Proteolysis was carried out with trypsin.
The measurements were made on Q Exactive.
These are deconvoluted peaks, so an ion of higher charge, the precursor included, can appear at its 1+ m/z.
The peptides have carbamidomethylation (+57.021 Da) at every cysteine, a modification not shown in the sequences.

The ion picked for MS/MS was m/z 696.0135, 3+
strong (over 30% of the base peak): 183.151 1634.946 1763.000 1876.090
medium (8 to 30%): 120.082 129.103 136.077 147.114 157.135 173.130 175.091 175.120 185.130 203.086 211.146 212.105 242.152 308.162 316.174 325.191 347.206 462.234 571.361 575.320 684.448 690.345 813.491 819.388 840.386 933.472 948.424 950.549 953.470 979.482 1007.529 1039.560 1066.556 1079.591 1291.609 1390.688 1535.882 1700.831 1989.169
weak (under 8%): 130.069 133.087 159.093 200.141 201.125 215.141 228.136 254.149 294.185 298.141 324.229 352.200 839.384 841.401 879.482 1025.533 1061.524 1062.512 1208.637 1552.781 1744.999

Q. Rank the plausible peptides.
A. LASLSSHVTELEEDLDTAR, secure, 99%

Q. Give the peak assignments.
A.
* 157.135 = a2
* 175.120 = y1
* 185.130 = b2
* 254.149 = b3-H2O
* 347.206 = y3
* 462.234 = y4
* 575.320 = y5
* 690.345 = y6
* 819.388 = y7
* 948.424 = y8
* 1007.529 = b10-H2O
* 1025.533 = b10
* 1061.524 = y9
* 1291.609 = y11
* 1390.688 = y12